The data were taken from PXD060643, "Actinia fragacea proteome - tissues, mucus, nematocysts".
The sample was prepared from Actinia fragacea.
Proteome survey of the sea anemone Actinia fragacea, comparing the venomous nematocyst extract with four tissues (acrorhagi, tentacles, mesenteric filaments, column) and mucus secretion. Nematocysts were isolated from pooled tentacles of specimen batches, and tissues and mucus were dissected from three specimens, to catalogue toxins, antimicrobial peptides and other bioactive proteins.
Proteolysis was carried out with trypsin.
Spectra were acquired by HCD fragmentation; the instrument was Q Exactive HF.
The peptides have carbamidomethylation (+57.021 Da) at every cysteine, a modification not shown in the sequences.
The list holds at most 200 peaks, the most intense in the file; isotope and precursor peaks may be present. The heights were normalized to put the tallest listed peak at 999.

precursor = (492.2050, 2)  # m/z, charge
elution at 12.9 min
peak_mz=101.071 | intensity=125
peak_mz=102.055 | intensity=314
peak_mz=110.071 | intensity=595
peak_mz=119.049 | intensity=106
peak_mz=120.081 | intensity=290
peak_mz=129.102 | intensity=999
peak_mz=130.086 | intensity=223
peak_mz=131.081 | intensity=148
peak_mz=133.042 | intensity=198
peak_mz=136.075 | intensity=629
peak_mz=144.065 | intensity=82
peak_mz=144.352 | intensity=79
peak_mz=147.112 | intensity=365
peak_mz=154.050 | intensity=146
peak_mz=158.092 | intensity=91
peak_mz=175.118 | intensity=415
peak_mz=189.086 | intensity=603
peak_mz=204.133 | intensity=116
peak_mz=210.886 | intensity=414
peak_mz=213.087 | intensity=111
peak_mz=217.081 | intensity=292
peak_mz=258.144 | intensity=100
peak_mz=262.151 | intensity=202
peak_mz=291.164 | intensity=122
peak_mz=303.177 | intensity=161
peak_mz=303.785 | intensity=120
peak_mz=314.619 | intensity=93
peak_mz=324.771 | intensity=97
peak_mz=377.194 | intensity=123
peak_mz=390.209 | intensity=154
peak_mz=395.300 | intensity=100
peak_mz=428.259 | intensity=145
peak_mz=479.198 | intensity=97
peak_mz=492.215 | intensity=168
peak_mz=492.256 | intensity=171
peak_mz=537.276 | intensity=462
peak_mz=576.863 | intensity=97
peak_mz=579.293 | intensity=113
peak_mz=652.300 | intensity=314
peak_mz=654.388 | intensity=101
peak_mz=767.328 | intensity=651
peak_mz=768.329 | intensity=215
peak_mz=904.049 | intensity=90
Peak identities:
101.071	Q immonium
102.055	E immonium
120.081	F immonium
158.092	y1-NH3
175.118	y1
189.086	a2
217.081	b2
262.151	y2
390.209	y3
537.276	y4
652.300	y5
767.328	y6
768.329	y6 13C
Best candidate: SEDDFQSR (0.99)
Modifications: none | Theoretical neutral mass: 982.3992 Da | Error: -3.8 ppm | Intensity explained: 40% | Backbone bonds with an ion: 6 of 7 | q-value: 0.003 | Source protein: Thioredoxin, mitochondrial-like (LOC116295391, A0A6P8HUS7)